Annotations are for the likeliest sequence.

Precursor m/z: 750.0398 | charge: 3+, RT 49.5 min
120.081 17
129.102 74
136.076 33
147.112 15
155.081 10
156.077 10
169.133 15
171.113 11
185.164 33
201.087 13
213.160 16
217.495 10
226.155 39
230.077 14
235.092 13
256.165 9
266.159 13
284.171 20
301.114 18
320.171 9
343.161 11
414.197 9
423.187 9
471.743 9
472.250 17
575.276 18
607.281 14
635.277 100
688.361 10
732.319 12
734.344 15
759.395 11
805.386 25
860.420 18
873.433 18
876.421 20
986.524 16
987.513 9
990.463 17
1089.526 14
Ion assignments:
- 147.112: y_1+
- 284.171: y_2+
- 472.250: y_4+
- 734.344: y_6+
- 805.386: y_7+
- 876.421: y_8+
- 990.463: y_9+
- 1089.526: y_10+
- 320.171: b_2+
- 635.277: b_5+
- 860.420: b_7+
- 129.102: y_1-H2O+
- 266.159: y_2-H2O+
- 607.281: a_5+
- 171.113: int. VA
- 201.087: int. AE
- 226.155: int. PK
- 343.161: int. EVN
- 414.197: int. AEVN
- 120.081: F immonium
- 136.076: Y immonium
Leading candidate: YRDAEPKVAEVNAAFDSTHK [very strong]
Molecular formula: C98H150N28O33
Monoisotopic mass: 2247.0920 Da
Precursor error: +2.5 ppm
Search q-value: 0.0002
Precursor neutral mass: 2247.098 Da

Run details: Sample conditions: material: conidial surface peptides (trypsin shaving); medium: potato dextrose agar. The digestion used trypsin. What were the spectra measured on? Q Exactive HF.